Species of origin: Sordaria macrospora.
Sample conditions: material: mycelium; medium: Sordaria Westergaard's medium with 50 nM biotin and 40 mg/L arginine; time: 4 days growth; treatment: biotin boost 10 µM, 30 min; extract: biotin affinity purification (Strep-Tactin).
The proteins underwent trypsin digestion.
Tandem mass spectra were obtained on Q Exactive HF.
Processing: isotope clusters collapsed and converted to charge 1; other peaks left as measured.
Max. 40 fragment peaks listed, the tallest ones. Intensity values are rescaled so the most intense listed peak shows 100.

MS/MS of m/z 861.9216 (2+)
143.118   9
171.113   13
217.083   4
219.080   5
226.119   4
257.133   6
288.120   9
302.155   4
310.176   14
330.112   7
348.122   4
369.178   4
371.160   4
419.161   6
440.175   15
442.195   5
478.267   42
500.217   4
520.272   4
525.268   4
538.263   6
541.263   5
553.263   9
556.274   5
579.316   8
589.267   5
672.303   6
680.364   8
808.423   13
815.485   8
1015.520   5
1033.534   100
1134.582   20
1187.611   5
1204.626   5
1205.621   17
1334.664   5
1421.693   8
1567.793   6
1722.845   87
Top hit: AVMSEATPQGATTPAYK (0.99)
Modified residues: none
Molecular formula: C74H119N19O26S
Theoretical neutral mass: 1721.8294 Da
Error: -0.5 ppm
Intensity explained: 84%
Backbone bonds with an ion: 11 of 16
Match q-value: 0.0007
Protein match: Dynein light chain (SMACR_06309, A0A8S9A3J0)
Residues: 4-20
Taxon: Sordaria macrospora
Peaks accounted for: a2 = 143.12, b2 = 171.11, internal SE = 217.08, internal MS = 219.08, internal PQ = 226.12, internal SEA = 288.12, b3 = 302.16, y2 = 310.18, internal MSE-H2O = 330.11, internal MSE = 348.12, internal MSEA = 419.16, y4 = 478.27, b5-H2O = 500.22, internal PQGATT = 556.27, y5 = 579.32, b6 = 589.27, b7-H2O = 672.30, y6 = 680.36, y8 = 808.42, y10-H2O = 1015.52, y10 = 1033.53, y11 = 1134.58, y12-H2O = 1187.61, y12 = 1205.62, y13 = 1334.66, y14 = 1421.69, parent = 1722.85